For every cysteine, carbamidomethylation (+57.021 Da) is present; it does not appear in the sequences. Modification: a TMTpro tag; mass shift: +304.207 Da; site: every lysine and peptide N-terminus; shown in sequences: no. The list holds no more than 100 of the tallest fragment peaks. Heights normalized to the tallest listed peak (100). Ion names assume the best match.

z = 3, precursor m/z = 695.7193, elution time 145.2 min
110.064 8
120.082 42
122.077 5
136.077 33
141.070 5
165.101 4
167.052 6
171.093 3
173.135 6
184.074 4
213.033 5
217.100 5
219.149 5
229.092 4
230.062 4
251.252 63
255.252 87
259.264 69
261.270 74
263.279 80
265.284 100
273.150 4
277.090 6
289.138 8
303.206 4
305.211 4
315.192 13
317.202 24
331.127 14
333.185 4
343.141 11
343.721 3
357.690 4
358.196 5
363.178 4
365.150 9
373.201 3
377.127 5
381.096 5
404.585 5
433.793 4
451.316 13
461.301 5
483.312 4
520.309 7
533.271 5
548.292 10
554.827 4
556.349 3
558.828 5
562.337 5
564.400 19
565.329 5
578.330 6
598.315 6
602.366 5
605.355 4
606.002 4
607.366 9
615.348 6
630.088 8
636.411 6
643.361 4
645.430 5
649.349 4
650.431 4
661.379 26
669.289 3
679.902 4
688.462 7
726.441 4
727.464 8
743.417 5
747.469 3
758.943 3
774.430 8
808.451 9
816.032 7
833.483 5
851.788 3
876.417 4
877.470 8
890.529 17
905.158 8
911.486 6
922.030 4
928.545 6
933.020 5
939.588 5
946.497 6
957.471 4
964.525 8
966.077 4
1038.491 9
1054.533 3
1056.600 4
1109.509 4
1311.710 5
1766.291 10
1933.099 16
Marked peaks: y1+ +K (451.32) | y2+ +L (564.40) | y3+ +Y (727.46) | y4+ +Y (890.53) | b2+ +NE (548.29) | b3+ +L (661.38) | b4+ +F (808.45) | b3-H2O+ (643.36) | a2+ (520.31) | immonium F (120.08) | immonium Y (136.08) | cleaved tag (305.21)
Match: NELFCNIYYLK
P(correct): 80%
Measured neutral mass: 2084.136 Da

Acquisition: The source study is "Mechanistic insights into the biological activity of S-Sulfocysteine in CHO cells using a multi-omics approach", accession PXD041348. Source species: Cricetulus griseus. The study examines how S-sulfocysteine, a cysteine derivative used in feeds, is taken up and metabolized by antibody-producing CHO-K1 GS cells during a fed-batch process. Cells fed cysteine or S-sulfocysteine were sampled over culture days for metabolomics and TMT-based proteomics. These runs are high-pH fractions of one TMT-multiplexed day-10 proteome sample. Recorded for this sample: run type: fraction series; strain: CHO-K1 GS; material: cells; extract: tryptic peptides, high pH reversed-phase fraction; fraction: fraction 4. The peptides come from proteins digested with trypsin. Instrument: timsTOF Pro.